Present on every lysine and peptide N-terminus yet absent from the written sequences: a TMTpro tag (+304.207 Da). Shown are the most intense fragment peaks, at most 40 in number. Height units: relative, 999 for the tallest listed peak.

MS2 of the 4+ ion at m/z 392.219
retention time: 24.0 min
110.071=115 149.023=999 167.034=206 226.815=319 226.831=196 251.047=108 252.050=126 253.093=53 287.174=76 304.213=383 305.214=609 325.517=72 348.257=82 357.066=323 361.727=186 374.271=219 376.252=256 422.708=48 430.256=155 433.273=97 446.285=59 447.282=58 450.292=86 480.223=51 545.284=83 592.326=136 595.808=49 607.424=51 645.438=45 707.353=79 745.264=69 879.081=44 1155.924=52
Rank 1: ATDDHN(deam)KR
Match probability: 99%
Modifications: deamidation on N6
Formula: C53[13C]14H110N16[15N]4O22
Cleavages seen: 6 of 7
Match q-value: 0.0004
Neutral mass: 1564.847 Da
Order not fixed by the main ion series: K7-R8
Fragment assignments: 305.21 (tag ion), 304.21 (y2^2+), 376.25 (b1), 361.73 (y3^2+), 430.26 (y4^2+), 592.33 (b3), 110.07 (imm(H)), 545.28 (y6^2+), 348.26 (a1), 707.35 (b4), 287.17 (y4^3+), 325.52 (y5^3+), 607.42 (y2), 480.22 (b6^2+), 595.81 (y7^2+), 422.71 (b5^2+)

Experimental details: Digestion protease: trypsin. The instrument in this experiment was Orbitrap Fusion Lumos.